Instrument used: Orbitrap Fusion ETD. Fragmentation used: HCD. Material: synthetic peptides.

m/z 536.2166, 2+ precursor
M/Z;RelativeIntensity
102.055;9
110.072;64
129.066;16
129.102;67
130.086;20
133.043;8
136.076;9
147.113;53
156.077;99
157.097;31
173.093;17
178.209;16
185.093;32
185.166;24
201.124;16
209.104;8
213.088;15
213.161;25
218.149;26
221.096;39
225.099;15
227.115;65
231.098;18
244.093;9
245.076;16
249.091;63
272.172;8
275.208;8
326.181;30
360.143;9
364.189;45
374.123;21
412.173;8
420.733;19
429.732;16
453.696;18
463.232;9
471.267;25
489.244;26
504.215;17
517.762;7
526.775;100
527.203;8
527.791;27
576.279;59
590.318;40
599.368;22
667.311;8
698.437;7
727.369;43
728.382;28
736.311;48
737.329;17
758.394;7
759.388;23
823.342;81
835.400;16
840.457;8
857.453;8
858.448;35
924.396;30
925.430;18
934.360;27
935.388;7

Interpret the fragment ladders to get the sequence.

A neutral mass of 1070.419 Da follows from the precursor at m/z 536.2166 with charge 2+.

y ions, from the C-terminus, starting at water plus a proton (19.018):
y1 156.077: +137.059 = H
y2 227.115: +71.038 = A
y3 326.181: +99.066 = V
y4 489.244: +163.063 = Y
y5 576.279: +87.035 = S
y6 736.311: +160.032 = C(+57.02)
y7 823.342: +87.031 = S
y8 924.396: +101.054 = T
Subtract the last y ion from the whole peptide (MH+): 147.03 = M(+15.99)

The spectrum is assigned to M(ox)TSC(cam)SYVAH, calculated mass 1070.416 Da.

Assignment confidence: 99%
Matched peaks: H immonium 110.072; C(cam) immonium 133.043; Y immonium 136.076; y1+ 156.077; b2-CH4SO+ 185.093; y2-H2O+ 209.104; a2+ 221.096; y2+ 227.115; b2+ 249.091; y3+ 326.181; y7++ 412.173; y8-H2O++ 453.696; y4+ 489.244; precursor-CH4SO++ 504.215; y5+ 576.279; y6+ 736.311; y7+ 823.342; y8+ 924.396